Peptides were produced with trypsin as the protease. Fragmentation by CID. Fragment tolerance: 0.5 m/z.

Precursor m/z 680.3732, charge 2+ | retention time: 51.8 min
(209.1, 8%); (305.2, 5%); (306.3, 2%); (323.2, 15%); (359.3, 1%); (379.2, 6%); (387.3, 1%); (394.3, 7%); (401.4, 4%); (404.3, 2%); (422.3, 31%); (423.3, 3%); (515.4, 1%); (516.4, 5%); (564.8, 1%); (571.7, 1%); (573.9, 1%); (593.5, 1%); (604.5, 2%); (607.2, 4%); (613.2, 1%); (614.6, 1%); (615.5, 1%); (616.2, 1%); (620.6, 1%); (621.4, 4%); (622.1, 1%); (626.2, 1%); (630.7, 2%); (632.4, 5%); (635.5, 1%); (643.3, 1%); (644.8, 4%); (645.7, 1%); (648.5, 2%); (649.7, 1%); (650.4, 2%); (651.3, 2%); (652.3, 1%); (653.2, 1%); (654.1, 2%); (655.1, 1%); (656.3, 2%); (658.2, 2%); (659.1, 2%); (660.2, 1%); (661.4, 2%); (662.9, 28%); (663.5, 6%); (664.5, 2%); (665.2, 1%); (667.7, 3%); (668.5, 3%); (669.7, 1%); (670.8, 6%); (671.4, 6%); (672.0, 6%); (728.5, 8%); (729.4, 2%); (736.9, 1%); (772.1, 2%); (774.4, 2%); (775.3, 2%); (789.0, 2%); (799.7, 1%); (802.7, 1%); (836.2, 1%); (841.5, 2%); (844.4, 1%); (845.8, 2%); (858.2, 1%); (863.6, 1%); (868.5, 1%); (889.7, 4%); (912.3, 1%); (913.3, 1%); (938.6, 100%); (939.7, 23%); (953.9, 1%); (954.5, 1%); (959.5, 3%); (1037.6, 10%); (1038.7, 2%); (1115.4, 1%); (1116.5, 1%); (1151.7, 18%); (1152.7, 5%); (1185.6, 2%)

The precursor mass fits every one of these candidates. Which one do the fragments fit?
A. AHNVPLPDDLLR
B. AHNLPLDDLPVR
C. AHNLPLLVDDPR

Chosen: A (AHNVPLPDDLLR). The b and y ion matches total 16 for A, 7 for B and 9 for C.

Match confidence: confident
Assigned peaks: 209.1 b2+ | 305.2 b3-H2O+ | 323.2 b3+ | 394.3 a4+ | 401.4 y3+ | 422.3 b4+ | 423.3 b4+ iso1 | 516.4 y4+ | 632.4 b6+ | 671.4 precursor-H2O++ | 728.5 y6+ | 729.4 b7+ | 938.6 y8+ | 939.7 y8+ iso1 | 959.5 b9+ | 1037.6 y9+ | 1038.7 y9+ iso1 | 1151.7 y10+ | 1152.7 y10+ iso1